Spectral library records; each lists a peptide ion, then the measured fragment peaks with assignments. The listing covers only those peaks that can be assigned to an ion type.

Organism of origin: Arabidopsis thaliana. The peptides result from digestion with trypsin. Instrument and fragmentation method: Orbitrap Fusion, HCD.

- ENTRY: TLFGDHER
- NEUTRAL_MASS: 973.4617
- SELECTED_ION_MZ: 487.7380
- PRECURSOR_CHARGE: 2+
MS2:
84.044 | 21 imm E-H2O
86.096 | 159 imm L/I
110.071 | 49 imm H
120.081 | 230 imm F
175.119 | 120 y(1)
187.144 | 999 a(2)
215.139 | 213 b(2)
278.627 | 27 y(4)^2
304.161 | 46 y(2)
307.138 | 66 y(5)^2
380.672 | 263 y(6)^2
437.215 | 33 y(7)^2
441.220 | 314 y(3)
556.249 | 38 y(4)
613.268 | 356 y(5)
742.321 | 31 y(6)-H2O
743.314 | 29 y(6)-NH3
760.336 | 669 y(6)
873.422 | 17 y(7)
//
Match confidence: high